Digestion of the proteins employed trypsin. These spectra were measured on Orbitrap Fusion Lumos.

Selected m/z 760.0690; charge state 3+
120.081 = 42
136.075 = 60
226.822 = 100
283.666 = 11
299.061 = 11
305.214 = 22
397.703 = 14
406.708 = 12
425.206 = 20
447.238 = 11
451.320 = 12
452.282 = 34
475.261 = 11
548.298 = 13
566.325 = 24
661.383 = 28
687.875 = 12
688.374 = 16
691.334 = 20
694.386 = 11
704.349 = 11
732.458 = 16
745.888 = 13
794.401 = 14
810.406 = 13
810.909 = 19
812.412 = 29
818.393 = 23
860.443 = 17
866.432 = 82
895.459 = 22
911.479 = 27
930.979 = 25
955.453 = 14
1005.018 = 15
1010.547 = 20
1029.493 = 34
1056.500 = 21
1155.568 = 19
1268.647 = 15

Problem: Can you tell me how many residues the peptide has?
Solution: It contains 17 residues.

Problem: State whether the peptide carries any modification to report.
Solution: Yes. What should be reported: a TMTpro tag on the N-terminus.

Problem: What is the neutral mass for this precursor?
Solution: The m/z less the proton mass (1.00728), all multiplied by 3, is 2277.185 Da.

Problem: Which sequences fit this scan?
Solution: (tmtpro)-QDYTVVIVTHNMQQAAR
ID confidence: high, 99%

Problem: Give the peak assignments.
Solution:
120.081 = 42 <unassigned>
136.075 = 60 <immonium Y>
226.822 = 100 <unassigned>
283.666 = 11 <unassigned>
299.061 = 11 <unassigned>
305.214 = 22 <whole tag>
397.703 = 14 <unassigned>
406.708 = 12 <unassigned>
425.206 = 20 <unassigned>
447.238 = 11 <unassigned>
451.320 = 12 <unassigned>
452.282 = 34 <unassigned>
475.261 = 11 <unassigned>
548.298 = 13 <b2>
566.325 = 24 <unassigned>
661.383 = 28 <unassigned>
687.875 = 12 <unassigned>
688.374 = 16 <unassigned>
691.334 = 20 <unassigned>
694.386 = 11 <unassigned>
704.349 = 11 <y6>
732.458 = 16 <unassigned>
745.888 = 13 <unassigned>
794.401 = 14 <b4-H2O>
810.406 = 13 <unassigned>
810.909 = 19 <unassigned>
812.412 = 29 <b4>
818.393 = 23 <y7>
860.443 = 17 <unassigned>
866.432 = 82 <unassigned>
895.459 = 22 <unassigned>
911.479 = 27 <b5>
930.979 = 25 <unassigned>
955.453 = 14 <y8>
1005.018 = 15 <unassigned>
1010.547 = 20 <b6>
1029.493 = 34 <unassigned>
1056.500 = 21 <y9>
1155.568 = 19 <y10>
1268.647 = 15 <y11>
Looks chimeric with: (tmtpro)-FNQGDYFAAVEDK(tmtpro)NHSENVSR [z=4] - y4 475.261, b2 566.325, y6 691.334, b3 694.386, b5 866.432, b6 1029.493